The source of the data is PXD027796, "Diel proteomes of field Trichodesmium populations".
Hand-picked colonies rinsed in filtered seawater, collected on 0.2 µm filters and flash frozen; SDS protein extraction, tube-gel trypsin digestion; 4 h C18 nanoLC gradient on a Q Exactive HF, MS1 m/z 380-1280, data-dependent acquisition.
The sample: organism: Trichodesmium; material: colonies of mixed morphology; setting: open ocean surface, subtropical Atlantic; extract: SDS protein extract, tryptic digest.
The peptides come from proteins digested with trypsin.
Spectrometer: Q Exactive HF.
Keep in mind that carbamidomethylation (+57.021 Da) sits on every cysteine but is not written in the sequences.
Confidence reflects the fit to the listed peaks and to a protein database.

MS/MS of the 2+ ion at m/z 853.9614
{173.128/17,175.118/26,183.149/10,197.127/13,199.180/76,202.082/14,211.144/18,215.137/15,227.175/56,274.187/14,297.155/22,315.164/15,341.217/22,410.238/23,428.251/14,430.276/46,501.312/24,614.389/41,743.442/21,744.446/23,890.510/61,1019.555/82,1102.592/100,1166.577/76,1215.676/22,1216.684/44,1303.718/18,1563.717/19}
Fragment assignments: 175.118 [y1] | 274.187 [y2] | 430.276 [y4] | 501.312 [y5] | 614.389 [y6] | 743.442 [y7] | 890.510 [y8] | 1019.555 [y9] | 1166.577 [y10] | 227.175 [b2] | 341.217 [b3] | 428.251 [b4] | 1102.592 [y10-CH4SO] | 1215.676 [y11-CH4SO] | 410.238 [b4-H2O] | 199.180 [a2] | 202.082 [internal NS] | 297.155 [internal LNS-H2O] | 315.164 [internal LNS]
Leading candidate: LLNSIM[+15.9949]EFELAGVVR, 99%
Error: +0.6 ppm; Bond coverage: 12 of 14; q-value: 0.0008; Specificity: one end was not made by the enzyme